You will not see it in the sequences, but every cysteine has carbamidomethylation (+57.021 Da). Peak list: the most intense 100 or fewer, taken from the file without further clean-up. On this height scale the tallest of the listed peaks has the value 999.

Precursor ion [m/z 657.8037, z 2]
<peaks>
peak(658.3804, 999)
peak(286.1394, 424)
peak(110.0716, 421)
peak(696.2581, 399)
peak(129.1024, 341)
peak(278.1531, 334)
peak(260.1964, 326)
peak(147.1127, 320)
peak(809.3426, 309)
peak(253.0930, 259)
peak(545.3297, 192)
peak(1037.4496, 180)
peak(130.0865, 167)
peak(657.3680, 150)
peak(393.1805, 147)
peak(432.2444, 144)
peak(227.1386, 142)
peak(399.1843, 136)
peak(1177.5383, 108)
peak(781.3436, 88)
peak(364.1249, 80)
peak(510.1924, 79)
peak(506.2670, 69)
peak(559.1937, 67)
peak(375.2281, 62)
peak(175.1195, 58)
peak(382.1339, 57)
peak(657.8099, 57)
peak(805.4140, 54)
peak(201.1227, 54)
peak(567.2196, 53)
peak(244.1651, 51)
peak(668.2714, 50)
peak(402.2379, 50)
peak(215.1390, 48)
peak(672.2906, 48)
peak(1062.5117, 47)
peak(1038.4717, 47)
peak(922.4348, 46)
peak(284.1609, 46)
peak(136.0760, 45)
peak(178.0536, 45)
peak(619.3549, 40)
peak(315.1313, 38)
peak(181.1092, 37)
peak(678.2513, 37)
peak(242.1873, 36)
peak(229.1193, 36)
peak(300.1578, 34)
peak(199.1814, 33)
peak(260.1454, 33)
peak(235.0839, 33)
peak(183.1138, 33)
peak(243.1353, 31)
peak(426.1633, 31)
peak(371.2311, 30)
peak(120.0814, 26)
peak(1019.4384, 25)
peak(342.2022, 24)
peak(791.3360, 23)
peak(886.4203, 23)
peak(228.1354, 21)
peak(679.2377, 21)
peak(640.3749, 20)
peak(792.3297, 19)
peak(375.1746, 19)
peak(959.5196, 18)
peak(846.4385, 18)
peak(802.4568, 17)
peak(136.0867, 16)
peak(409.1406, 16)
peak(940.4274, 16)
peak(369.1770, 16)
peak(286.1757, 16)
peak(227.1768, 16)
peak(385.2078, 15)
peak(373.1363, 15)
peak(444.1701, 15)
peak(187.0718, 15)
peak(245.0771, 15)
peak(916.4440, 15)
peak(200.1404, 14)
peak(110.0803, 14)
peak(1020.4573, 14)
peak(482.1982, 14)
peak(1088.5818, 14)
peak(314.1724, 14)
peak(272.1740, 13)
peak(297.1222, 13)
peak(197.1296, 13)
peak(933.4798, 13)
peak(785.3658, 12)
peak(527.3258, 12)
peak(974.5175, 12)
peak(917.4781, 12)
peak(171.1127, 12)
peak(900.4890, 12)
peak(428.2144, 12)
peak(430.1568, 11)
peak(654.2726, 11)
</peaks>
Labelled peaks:
147.1127: y1 +K
278.1531: y2 +M
393.1805: y3 +D
506.2670: y4 +I
619.3549: y5 +I
805.4140: y7 +GE
933.4798: y8 +Q
1062.5117: y9 +E
1177.5383: y10 +D
253.0930: b2 +HD
382.1339: b3 +E
510.1924: b4 +Q
567.2196: b5 +G
696.2581: b6 +E
809.3426: b7 +I
922.4348: b8 +I
1037.4496: b9 +D
129.1024: y1-H2O
130.0865: y1-NH3
375.1746: y3-H2O
916.4440: y8-NH3
235.0839: b2-H2O
364.1249: b3-H2O
678.2513: b6-H2O
679.2377: b6-NH3
791.3360: b7-H2O
1019.4384: b9-H2O
482.1982: a4
781.3436: a7
187.0718: GE internal
199.1814: II-CO internal
201.1227: ID-CO internal
215.1390: EI-CO internal
227.1768: II internal
229.1193: ID internal
243.1353: EI internal
245.0771: DE internal
300.1578: GEI internal
315.1313: EQG internal
342.2022: IID internal
373.1363: DEQ internal
428.2144: QGEI internal
430.1568: DEQG internal
444.1701: EQGE internal
110.0716: imm H
Match: HDEQGEIIDMK 99%
Formula: C54H87N15O21S; Calculated mass: 1313.5922 Da; Backbone bonds with an ion: 10 of 10; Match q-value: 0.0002; Protein: Uncharacterized protein LOC725439 (LOC725439, A0A7M7IGK5); Position in protein: 268-278

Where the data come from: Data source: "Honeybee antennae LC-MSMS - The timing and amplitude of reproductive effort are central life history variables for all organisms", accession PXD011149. Sample origin: Apis mellifera. The study asks why honey bees selected for royal jelly production raise far more queens, focusing on sensory differences in nurse bees. Antennal proteomes of nurse bees from unselected Italian bees and royal jelly bees (3 colonies each) were compared by label-free quantification. Nurse bee antennae homogenized in liquid nitrogen, urea/thiourea/CHAPS lysis, trypsin digestion, high pH reversed-phase fractionation into 7 fractions; nano-LC-MS/MS on Q Exactive HF with EASY-nLC 1200; label-free quantification in PEAKS. Digested with trypsin.